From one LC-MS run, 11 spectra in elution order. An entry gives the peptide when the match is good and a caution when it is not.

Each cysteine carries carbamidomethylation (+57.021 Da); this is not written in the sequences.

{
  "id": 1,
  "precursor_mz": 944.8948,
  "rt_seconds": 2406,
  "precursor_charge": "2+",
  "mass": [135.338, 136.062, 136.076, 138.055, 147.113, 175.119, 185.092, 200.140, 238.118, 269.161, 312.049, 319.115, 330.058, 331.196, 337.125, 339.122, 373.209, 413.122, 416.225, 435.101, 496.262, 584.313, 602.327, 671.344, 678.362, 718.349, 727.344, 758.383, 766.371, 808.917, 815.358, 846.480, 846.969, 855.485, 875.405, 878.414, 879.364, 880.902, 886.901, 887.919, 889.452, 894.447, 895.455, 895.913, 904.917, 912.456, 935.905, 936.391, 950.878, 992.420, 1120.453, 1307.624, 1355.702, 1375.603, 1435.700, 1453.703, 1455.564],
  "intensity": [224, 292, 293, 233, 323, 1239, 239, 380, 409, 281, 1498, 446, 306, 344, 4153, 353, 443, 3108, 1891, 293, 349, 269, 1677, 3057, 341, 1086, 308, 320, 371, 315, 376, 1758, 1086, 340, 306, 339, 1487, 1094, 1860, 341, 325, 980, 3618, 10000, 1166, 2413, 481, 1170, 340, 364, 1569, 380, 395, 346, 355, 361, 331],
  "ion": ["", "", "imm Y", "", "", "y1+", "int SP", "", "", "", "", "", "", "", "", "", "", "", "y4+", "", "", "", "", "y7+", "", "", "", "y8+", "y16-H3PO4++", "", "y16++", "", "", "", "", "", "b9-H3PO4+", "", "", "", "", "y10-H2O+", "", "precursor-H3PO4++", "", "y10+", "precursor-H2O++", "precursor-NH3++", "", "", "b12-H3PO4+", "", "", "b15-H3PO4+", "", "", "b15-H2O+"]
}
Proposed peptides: {"SGDRSGYSS[Phospho]PGSPGTPGSR": "75%", "SGDRSGYS[Phospho]SPGSPGTPGSR": "5%"}

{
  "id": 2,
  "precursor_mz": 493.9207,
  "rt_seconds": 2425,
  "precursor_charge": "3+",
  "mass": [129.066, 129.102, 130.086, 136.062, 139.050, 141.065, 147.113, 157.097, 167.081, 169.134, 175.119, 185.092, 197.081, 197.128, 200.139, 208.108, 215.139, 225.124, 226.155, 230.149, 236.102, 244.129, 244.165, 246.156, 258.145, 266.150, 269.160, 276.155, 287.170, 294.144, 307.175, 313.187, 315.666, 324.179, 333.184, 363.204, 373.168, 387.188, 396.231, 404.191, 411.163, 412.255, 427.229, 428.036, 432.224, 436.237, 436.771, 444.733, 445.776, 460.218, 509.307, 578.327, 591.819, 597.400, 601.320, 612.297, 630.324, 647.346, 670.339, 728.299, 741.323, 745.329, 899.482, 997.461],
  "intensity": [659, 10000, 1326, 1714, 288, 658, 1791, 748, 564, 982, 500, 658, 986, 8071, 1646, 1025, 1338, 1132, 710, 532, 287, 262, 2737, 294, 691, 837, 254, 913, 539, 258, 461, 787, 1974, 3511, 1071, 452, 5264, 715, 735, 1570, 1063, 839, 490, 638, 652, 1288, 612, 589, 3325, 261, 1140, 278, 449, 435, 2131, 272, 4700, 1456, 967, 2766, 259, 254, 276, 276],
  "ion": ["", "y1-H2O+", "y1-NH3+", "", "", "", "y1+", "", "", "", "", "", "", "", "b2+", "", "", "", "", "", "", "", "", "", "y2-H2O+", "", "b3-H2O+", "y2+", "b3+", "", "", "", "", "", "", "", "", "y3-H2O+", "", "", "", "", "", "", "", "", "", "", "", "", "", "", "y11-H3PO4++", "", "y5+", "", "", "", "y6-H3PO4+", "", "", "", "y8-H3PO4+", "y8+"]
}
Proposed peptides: {"AKSPVTKS[Phospho]PVEEK": "85%"}

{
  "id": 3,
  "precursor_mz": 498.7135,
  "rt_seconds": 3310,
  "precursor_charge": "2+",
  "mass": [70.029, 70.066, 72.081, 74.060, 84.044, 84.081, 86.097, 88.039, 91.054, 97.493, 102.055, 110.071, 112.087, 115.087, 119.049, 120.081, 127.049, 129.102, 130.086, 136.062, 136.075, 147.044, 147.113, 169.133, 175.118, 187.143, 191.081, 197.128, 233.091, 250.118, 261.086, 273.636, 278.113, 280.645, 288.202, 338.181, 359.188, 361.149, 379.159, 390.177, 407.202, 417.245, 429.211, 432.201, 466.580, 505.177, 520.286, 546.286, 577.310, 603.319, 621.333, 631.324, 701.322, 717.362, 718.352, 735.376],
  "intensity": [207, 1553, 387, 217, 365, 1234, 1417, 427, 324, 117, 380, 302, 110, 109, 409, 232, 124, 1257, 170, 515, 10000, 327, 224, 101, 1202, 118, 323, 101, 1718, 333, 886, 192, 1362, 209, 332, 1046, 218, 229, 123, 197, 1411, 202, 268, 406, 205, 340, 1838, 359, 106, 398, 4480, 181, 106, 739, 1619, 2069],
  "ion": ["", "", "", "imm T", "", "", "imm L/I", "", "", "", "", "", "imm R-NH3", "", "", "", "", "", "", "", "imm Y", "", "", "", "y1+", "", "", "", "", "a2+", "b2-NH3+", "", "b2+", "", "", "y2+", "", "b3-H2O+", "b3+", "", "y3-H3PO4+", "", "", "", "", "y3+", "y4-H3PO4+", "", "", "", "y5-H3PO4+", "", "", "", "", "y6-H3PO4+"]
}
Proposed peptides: {"YNTIS[Phospho]YR": "99%"}

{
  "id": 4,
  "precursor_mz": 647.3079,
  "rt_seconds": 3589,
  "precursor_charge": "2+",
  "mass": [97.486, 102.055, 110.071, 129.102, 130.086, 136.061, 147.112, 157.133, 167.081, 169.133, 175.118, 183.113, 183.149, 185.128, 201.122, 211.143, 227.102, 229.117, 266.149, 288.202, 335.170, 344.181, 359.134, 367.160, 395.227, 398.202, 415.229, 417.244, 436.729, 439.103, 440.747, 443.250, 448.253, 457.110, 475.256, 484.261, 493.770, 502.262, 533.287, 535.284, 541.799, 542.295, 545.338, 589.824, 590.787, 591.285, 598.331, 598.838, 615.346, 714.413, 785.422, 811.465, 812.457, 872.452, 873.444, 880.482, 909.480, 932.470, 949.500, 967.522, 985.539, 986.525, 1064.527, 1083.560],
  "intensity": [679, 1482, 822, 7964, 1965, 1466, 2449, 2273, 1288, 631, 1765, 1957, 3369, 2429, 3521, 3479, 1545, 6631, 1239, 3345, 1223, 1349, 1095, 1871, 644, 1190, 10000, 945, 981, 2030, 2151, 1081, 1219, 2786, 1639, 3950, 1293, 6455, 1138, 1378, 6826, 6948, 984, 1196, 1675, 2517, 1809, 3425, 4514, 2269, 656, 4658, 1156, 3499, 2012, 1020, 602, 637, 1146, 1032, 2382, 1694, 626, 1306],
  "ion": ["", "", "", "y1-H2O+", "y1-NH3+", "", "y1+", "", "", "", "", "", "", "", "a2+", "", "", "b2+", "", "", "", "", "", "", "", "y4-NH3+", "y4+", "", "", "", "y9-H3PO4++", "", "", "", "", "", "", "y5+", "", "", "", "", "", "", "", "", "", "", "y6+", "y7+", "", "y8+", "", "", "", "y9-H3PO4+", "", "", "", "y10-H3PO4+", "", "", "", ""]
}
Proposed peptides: {"LDSS[Phospho]PVLSPGNK": "98%"}

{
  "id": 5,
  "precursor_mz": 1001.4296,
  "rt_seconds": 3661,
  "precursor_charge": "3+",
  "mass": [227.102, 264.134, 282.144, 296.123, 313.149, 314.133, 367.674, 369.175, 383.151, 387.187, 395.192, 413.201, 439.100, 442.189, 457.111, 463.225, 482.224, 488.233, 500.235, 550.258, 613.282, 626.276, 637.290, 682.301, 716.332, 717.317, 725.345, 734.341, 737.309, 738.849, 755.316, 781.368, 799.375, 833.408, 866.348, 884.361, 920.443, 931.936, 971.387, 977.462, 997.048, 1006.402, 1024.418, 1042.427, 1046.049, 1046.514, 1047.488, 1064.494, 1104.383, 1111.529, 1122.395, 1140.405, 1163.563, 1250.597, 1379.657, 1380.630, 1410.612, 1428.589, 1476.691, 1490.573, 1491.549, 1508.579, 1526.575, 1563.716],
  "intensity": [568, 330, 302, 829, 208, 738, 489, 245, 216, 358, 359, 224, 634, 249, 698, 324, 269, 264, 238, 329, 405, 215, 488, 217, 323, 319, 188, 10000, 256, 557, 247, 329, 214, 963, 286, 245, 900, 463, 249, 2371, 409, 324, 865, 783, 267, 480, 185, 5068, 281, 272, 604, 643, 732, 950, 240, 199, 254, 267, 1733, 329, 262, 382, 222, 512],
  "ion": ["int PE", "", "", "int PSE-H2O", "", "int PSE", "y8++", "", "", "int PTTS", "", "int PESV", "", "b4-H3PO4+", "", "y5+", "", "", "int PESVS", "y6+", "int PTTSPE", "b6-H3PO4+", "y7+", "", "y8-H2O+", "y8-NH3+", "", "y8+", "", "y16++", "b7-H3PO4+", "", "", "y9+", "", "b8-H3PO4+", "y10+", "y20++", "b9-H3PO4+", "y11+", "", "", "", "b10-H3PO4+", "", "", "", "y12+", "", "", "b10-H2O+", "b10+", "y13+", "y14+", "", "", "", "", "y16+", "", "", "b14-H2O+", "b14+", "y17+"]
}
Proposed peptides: {"EDKS[Phospho]PSEESAPTTSPESVSGSVPSSGSSGR": "80%", "EDKSPS[Phospho]EESAPTTSPESVSGSVPSSGSSGR": "15%"}

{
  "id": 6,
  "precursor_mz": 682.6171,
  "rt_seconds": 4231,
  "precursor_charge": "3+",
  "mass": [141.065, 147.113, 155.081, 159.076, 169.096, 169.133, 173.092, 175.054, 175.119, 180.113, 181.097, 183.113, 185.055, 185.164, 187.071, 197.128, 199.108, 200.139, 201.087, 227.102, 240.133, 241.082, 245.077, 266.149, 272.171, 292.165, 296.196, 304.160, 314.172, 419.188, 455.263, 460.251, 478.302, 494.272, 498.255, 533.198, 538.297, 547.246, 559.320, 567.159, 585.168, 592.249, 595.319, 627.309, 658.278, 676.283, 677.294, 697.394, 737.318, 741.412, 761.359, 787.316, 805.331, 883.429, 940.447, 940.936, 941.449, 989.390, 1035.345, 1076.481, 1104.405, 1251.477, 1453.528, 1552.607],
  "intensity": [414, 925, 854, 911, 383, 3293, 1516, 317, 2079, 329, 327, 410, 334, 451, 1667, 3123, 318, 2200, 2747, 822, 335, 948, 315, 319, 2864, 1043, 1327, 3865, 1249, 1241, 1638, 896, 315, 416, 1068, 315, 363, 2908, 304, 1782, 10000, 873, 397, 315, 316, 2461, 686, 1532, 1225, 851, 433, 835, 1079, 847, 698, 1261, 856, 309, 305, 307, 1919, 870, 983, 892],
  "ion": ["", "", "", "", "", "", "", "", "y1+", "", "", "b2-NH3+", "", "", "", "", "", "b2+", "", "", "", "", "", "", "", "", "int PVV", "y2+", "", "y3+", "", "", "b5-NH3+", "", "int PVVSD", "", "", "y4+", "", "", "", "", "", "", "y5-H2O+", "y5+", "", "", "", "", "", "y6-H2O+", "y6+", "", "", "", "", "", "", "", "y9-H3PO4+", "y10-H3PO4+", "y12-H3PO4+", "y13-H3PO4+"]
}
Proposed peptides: {"AKPVVSDFDS[Phospho]DEEQDER": "99%"}

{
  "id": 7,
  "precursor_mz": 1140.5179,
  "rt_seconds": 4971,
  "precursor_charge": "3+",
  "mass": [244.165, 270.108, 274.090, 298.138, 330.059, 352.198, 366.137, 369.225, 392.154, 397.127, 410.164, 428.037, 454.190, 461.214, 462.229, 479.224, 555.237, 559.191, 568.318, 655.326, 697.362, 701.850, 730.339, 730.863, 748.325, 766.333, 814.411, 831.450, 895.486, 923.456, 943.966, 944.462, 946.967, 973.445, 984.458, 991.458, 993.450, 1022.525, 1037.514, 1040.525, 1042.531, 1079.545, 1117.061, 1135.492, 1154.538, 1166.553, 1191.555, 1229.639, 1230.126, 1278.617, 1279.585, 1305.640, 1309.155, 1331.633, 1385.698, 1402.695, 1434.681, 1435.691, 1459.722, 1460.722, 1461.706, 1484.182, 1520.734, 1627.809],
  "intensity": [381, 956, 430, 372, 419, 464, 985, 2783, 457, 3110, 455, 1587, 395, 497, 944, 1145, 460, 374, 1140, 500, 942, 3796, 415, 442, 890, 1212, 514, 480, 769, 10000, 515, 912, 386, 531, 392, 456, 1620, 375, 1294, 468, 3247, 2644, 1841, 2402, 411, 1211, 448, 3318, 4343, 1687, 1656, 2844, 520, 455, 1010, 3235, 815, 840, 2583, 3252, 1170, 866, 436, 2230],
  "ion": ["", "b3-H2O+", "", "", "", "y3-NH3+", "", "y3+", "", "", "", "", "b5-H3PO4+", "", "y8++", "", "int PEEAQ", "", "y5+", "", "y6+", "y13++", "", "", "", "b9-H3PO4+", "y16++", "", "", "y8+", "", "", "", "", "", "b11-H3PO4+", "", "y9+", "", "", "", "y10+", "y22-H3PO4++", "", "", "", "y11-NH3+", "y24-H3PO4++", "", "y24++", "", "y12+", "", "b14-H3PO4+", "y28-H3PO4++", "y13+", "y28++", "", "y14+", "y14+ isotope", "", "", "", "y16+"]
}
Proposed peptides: {"GTEPS[Phospho]PGGTPQPSRPVS[Phospho]PAGPPEGVPEEAQPPR": "75%", "GT[Phospho]EPSPGGTPQPSRPVS[Phospho]PAGPPEGVPEEAQPPR": "10%"}

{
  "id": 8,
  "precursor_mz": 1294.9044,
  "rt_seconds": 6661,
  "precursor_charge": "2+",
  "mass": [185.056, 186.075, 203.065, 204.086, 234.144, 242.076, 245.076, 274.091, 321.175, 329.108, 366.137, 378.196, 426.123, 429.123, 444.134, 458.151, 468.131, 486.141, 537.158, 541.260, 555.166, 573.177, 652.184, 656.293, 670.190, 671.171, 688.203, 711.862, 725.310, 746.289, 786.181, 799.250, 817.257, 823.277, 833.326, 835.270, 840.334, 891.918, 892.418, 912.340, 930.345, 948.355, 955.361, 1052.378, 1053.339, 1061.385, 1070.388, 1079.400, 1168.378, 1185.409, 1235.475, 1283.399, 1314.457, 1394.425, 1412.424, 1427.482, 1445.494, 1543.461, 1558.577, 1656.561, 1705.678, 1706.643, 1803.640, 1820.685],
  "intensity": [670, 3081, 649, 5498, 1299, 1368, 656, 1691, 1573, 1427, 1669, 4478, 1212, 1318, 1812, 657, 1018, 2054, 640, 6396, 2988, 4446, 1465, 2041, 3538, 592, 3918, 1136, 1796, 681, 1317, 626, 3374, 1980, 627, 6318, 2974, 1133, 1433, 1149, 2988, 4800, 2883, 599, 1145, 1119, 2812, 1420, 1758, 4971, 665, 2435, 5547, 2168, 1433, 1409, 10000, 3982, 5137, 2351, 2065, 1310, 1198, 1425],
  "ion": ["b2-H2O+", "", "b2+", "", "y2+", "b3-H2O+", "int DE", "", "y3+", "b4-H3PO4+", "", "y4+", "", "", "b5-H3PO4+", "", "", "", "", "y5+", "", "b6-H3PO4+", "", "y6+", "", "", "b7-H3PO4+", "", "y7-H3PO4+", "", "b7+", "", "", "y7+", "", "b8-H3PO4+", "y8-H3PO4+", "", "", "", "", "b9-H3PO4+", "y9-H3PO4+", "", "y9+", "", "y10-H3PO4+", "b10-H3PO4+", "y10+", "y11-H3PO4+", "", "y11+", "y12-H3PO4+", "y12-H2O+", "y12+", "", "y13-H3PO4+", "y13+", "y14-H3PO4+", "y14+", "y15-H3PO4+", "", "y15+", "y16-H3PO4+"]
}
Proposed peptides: {"DSGS[Phospho]DEDFLMEDDDDS[Phospho]DYGSSK": "75%", "DS[Phospho]GSDEDFLMEDDDDS[Phospho]DYGSSK": "25%"}

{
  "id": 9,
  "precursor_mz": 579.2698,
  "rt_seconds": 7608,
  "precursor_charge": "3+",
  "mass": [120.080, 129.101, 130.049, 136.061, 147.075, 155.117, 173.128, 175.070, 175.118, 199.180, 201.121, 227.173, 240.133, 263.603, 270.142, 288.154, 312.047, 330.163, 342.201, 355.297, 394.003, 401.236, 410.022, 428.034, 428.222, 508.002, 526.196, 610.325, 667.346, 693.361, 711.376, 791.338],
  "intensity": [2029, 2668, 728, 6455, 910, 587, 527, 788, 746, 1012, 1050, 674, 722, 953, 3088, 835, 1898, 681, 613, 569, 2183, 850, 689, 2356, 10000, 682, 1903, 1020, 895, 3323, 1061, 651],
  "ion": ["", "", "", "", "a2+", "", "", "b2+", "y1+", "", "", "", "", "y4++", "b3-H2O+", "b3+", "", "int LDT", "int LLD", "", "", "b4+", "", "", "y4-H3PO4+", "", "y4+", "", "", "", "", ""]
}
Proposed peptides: {"SSLLLDTVT[Phospho]SIPSS[Phospho]R": "20%", "SSLLLDTVTS[Phospho]IPSS[Phospho]R": "15%", "SSLLLDTVT[Phospho]SIPS[Phospho]SR": "15%", "SSLLLDTVTS[Phospho]IPS[Phospho]SR": "15%"}

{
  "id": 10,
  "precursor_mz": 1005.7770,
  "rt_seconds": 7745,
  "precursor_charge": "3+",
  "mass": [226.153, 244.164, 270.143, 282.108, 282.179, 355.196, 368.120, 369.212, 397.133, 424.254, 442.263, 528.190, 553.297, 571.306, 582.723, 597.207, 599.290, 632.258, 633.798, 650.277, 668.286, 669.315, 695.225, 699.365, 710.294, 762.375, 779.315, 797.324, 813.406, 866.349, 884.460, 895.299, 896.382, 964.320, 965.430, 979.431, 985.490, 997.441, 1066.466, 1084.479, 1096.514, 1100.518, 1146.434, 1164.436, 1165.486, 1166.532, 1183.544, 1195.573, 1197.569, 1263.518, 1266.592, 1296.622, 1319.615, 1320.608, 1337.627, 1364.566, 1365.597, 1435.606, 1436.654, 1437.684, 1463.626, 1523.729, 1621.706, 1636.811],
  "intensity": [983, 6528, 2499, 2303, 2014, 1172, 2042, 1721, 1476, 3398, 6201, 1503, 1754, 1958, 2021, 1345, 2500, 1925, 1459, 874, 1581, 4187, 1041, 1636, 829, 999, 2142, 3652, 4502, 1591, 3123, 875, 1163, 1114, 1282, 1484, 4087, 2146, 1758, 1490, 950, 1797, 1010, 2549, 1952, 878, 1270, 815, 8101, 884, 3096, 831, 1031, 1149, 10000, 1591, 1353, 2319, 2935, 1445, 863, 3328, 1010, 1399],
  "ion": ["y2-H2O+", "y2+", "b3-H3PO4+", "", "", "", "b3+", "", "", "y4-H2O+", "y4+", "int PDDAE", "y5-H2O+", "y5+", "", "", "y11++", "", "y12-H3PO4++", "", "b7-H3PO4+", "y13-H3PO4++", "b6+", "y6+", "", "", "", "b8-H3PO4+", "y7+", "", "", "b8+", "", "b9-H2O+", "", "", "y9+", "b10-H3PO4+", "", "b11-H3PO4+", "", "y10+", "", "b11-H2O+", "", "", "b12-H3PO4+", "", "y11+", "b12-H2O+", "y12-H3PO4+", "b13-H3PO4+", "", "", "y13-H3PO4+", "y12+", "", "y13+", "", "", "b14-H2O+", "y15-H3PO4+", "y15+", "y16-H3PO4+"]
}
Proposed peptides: {"SLS[Phospho]PDDAESLSVLSVAS[Phospho]PDTANQEPTPK": "85%", "S[Phospho]LSPDDAESLSVLSVAS[Phospho]PDTANQEPTPK": "15%"}

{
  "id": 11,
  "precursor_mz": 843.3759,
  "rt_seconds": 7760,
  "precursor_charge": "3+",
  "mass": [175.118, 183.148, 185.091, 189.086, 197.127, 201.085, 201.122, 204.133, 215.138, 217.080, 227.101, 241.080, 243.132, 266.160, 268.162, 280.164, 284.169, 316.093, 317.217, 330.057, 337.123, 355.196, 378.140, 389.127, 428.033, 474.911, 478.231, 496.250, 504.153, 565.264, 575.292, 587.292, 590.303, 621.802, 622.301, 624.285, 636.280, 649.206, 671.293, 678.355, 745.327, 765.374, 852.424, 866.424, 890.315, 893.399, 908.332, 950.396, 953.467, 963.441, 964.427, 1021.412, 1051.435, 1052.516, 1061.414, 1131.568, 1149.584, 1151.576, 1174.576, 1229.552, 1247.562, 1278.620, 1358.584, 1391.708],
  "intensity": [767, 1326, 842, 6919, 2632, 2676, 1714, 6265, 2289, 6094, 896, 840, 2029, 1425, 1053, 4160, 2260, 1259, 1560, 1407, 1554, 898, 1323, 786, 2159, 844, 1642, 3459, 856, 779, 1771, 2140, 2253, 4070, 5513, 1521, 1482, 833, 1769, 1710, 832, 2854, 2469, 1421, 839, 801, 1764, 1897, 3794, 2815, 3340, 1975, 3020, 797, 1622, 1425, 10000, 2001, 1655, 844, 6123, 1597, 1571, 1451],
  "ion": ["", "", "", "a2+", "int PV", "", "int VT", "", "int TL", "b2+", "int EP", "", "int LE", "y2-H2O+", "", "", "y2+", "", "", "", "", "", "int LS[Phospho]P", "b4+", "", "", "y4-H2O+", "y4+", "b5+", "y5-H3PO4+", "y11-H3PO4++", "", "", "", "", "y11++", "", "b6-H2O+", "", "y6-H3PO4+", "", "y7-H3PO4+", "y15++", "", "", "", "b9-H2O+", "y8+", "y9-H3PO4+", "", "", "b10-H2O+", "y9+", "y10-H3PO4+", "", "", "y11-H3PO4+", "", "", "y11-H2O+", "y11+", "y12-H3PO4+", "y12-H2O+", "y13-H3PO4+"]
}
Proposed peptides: {"SEGDDYSATLLEPVTSSLS[Phospho]PDHK": "98%"}

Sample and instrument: Species in the dataset: Macaca mulatta and Rattus norvegicus. Conditions of this sample: material: dorsolateral prefrontal cortex; time: 28.6 years of age; age group: aged; extract: heat-stable fraction, TiO2 phosphopeptide enrichment. The proteins underwent trypsin digestion. Data were collected on Q Exactive.